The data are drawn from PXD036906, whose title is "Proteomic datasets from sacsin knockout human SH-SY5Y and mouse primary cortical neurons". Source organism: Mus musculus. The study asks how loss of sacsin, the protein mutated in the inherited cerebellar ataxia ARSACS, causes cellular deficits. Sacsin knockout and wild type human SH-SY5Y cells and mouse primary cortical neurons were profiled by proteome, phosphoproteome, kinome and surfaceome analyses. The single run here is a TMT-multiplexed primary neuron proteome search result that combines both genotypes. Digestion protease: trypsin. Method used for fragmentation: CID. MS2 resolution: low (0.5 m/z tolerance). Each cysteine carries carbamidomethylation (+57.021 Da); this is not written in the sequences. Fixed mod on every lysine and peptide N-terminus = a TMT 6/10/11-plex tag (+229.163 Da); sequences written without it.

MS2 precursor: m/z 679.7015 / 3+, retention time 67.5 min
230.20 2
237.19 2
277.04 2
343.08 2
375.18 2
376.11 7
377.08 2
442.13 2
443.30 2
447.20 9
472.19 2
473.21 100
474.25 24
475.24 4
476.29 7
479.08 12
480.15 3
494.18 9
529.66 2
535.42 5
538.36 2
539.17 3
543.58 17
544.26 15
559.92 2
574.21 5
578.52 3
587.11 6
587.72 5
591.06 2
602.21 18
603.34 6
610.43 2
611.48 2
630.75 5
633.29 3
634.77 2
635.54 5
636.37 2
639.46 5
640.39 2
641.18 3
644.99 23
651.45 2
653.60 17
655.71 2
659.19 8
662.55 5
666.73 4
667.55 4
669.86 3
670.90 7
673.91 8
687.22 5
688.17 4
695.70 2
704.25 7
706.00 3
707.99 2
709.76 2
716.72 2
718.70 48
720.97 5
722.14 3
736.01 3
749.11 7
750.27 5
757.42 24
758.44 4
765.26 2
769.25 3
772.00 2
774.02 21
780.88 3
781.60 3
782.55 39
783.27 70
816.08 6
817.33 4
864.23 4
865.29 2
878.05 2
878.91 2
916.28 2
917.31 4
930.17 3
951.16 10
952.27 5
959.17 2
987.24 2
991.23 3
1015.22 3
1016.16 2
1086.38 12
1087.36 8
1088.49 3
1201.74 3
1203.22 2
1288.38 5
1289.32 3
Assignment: TGSVLENGVSDFEPK [high]
Modified residues: only the fixed ones | Theoretical neutral mass: 2036.0832 Da | Bonds covered: 9 of 14 | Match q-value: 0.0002 | Species: Mus musculus | Measured neutral mass: 2036.083 Da | Residues the ladder does not order: T1-V4, E6-G8
Marked peaks: {"473.21": "y2", "783.27": "b13++", "718.70": "b12++", "474.25": "y2 iso1", "644.99": "b11++", "774.02": "b13-H2O++", "602.21": "y3", "543.58": "b9++", "1086.38": "b9", "951.16": "y6", "447.20": "a3", "494.18": "b8++", "659.19": "a5", "1087.36": "b9 iso1", "376.11": "y1", "603.34": "y3 iso1", "952.27": "y6 iso1", "574.21": "b4", "687.22": "b5", "1288.38": "b11", "864.23": "y5", "1289.32": "b11 iso1", "865.29": "y5 iso1", "377.08": "y1 iso1"}